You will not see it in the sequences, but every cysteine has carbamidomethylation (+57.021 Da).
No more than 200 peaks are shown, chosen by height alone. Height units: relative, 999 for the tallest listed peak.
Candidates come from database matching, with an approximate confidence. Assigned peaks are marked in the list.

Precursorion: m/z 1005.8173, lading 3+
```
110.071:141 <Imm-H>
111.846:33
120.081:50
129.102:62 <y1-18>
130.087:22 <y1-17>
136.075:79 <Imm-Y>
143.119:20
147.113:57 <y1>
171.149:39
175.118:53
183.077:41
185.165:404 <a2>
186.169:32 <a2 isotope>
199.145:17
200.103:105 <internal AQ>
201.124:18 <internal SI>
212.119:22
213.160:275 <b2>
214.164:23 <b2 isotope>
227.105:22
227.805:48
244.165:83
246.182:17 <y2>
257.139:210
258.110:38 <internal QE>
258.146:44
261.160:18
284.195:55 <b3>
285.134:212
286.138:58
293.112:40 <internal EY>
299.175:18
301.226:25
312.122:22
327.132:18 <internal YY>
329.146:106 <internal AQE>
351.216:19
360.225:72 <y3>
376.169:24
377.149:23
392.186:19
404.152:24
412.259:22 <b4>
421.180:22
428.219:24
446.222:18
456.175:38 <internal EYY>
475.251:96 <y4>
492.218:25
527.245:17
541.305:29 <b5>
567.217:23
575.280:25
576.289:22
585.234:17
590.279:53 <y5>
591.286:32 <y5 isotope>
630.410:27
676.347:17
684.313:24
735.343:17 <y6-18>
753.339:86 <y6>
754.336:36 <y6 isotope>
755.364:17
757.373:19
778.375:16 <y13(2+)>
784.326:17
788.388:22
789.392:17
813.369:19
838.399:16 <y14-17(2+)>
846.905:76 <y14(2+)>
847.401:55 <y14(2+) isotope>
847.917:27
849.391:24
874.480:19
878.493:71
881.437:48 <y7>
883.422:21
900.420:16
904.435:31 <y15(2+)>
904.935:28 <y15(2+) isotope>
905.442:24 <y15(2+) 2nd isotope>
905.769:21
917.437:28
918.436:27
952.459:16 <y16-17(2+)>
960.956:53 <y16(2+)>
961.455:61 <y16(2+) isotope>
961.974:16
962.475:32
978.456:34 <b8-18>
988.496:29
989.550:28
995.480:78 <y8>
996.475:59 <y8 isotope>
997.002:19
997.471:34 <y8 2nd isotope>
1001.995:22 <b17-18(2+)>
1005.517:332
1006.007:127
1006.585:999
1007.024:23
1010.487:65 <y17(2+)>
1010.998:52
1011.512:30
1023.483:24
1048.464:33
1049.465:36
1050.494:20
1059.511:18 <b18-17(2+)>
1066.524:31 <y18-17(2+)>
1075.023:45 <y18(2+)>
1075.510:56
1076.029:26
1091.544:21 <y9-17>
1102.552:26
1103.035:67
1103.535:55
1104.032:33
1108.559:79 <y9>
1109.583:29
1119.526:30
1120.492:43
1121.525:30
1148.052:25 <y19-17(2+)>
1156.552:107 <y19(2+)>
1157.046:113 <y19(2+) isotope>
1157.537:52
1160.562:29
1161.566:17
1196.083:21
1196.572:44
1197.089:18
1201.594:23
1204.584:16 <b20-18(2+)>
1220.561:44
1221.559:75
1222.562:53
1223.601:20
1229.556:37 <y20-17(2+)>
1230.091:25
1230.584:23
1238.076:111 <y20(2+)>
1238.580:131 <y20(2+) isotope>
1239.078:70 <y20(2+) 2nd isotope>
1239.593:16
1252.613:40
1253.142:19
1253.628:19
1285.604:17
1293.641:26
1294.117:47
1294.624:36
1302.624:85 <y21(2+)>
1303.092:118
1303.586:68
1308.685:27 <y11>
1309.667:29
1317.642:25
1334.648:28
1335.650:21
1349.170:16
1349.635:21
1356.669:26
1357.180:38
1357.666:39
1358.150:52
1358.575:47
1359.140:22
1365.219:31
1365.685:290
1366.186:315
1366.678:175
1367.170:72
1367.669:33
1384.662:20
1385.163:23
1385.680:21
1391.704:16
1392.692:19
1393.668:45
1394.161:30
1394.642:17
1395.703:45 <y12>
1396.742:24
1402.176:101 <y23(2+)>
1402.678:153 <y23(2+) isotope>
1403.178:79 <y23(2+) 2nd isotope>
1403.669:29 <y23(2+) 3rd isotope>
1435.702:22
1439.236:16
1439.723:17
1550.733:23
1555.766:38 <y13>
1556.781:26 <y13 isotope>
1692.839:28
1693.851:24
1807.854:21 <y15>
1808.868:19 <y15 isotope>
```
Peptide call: LVAQEYYEVLDHCSSILNKYDDNVK
Confidence: almost certain, 99%
Modified residues: only the fixed ones
Monoisotopic mass: 3014.4332 Da
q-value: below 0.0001
Observed mass: 3014.430 Da

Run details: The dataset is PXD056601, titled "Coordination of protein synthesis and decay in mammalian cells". Organism(s): Mus musculus. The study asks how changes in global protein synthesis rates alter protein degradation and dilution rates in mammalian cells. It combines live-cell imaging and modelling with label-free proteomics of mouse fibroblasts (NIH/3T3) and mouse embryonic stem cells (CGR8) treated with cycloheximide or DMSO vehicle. The protease here was trypsin. Acquisition details: instrument Orbitrap Exploris 480, fragmentation HCD.